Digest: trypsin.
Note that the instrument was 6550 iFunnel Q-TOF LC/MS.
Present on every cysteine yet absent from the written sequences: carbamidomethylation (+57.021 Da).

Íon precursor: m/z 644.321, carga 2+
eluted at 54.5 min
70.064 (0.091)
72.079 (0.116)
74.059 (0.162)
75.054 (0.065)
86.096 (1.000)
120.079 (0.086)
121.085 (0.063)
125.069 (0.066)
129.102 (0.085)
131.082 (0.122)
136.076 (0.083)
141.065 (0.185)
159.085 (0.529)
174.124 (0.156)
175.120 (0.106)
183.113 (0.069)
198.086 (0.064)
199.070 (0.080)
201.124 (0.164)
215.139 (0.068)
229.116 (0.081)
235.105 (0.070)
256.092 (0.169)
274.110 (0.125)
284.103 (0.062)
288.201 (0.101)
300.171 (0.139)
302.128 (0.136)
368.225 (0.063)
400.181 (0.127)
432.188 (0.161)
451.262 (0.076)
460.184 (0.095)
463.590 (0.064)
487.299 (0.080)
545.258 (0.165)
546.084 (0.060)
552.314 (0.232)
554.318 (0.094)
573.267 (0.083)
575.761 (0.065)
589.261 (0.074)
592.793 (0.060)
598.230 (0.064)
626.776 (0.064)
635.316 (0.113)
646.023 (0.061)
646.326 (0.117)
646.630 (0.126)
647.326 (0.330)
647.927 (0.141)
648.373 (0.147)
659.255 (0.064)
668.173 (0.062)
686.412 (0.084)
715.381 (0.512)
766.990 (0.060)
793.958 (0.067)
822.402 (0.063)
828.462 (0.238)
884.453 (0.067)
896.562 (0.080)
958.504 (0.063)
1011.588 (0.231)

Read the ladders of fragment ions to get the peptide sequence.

The precursor appears at m/z 644.321 with charge 2+; its neutral mass is 1286.627 Da.

y ladder (C-terminus first), start = water + proton (19.018):
y1 175.120: +156.102 = R
y2 288.201: +113.081 = L/I
y3 451.262: +163.061 = Y
y4 552.314: +101.052 = T
y5 715.381: +163.067 = Y
y6 828.462: +113.081 = L/I
What remains between the final y ion and the whole peptide (MH+)? 459.17 = a stretch of undetermined residues

Start at 1.007 (a proton) and follow the b series from the N-terminus:
b 460.184: +459.177 = a stretch of undetermined residues
b 573.267: +113.083 = L/I

Combined: {459.177}LYTYLR. These steps give only the mass of each gap. I and L are not distinguished.

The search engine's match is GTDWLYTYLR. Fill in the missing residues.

Gap 459.177 -> GTDW (459.175)
Total: 1286.630 Da calculated, 1286.627 Da from the precursor.

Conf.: confident, 99%
Matched peaks: 74.059: immonium T, 86.096: immonium L/I, 131.082: a2, 136.076: immonium Y, 141.065: b2-H2O, 175.120: y1, 256.092: b3-H2O, 288.201: y2, 432.188: a4, 451.262: y3, 460.184: b4, 552.314: y4, 573.267: b5, 635.316: prec-H2O 2+, 715.381: y5, 828.462: y6